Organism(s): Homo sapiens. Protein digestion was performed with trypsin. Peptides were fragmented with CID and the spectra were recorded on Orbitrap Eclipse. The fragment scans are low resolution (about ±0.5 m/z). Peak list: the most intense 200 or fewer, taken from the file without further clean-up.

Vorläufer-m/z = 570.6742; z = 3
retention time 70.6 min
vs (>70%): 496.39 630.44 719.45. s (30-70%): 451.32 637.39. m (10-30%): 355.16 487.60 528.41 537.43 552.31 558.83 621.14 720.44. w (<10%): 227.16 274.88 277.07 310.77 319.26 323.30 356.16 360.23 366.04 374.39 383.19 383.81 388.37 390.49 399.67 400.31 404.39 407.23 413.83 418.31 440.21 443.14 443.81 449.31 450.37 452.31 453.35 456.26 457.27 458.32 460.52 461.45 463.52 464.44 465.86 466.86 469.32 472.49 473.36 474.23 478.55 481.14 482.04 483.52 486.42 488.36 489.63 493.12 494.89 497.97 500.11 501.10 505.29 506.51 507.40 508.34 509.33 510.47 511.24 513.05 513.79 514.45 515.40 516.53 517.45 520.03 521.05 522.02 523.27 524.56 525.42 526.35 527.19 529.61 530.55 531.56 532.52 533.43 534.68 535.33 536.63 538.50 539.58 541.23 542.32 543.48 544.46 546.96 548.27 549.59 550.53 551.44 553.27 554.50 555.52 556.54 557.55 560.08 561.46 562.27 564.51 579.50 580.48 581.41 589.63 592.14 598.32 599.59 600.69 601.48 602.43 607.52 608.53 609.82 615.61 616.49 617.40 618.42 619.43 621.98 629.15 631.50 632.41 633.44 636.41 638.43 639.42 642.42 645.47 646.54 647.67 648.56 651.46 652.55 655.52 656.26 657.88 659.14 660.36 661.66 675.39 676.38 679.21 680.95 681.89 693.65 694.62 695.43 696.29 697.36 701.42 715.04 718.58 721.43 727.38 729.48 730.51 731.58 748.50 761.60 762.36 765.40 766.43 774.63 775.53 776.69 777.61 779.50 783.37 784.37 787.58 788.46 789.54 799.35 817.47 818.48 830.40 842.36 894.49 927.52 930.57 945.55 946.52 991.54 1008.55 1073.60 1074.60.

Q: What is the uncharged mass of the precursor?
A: Result 1709.001 Da; calc: (m/z − 1.00728) × 3.

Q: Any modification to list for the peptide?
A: Yes, it is modified: a TMTpro tag on the N-terminus and a TMTpro tag on K9.

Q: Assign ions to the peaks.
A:
360.23 → b4²⁺
451.32 → y1
452.31 → y1 M+1
473.36 → b6²⁺
487.60 → y5-H2O²⁺ or y5-NH3²⁺
496.39 → y5²⁺
528.41 → b7-H2O²⁺
537.43 → b7²⁺
546.96 → y6²⁺
618.42 → b3
619.43 → b3 M+1
630.44 → b8²⁺
637.39 → y2
638.43 → y2 M+1
719.45 → b4
720.44 → b4 M+1
765.40 → y3
766.43 → y3 M+1
945.55 → b6
946.52 → b6 M+1
1073.60 → b7

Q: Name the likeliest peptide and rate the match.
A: {"(tmtpro)-LSLTPEQWK(tmtpro)": 0.99}

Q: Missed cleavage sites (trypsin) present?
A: Zero missed sites.

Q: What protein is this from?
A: Immunoglobulin lambda-1 light chain (P0DOX8), residues 182 to 190; number of other genes with the same peptide: 6.

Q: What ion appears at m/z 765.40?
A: Ion: y3. m/z: 765.40. Corresponds to the last 3 residues (QWK), charge 1+.